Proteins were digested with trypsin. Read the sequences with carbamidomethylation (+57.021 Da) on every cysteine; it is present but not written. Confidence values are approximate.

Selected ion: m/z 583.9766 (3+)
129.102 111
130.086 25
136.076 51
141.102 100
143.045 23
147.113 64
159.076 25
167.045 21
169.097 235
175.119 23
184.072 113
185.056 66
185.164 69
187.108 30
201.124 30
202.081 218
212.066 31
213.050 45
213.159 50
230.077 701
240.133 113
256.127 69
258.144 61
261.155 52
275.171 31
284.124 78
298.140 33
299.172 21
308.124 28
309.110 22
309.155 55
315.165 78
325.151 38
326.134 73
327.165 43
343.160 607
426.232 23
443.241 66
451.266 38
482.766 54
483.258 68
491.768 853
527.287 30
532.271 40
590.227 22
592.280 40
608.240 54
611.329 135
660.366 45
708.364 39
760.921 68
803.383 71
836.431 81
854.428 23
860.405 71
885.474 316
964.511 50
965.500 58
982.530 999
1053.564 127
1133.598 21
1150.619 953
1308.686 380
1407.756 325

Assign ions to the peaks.
147.113 y1 +K
275.171 y2 +Q
532.271 y4 +EQ
660.366 y5 +K
885.474 y7 +PQ
443.241 y7++
982.530 y8 +P
491.768 y8++
1053.564 y9 +A
527.287 y9++
1150.619 y10 +P
611.329 y11++ +A
1308.686 y12 +S
1407.756 y13 +V
760.921 y14++ +I
230.077 b2 +ND
343.160 b3 +I
129.102 y1-H2O
130.086 y1-NH3
258.144 y2-NH3
964.511 y8-H2O
965.500 y8-NH3
482.766 y8-H2O++
483.258 y8-NH3++
1133.598 y10-NH3
212.066 b2-H2O
213.050 b2-NH3
325.151 b3-H2O
326.134 b3-NH3
202.081 a2
315.165 a3
141.102 internal AP-CO
159.076 internal SA
169.097 internal AP
185.164 internal IV-CO
187.108 internal VS
213.159 internal IV
240.133 internal APA
256.127 internal SAP
327.165 internal SAPA
451.266 internal PPQK
708.364 internal PPQKEQ

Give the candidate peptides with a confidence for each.
NDIVSAPAPPQKEQQK, confident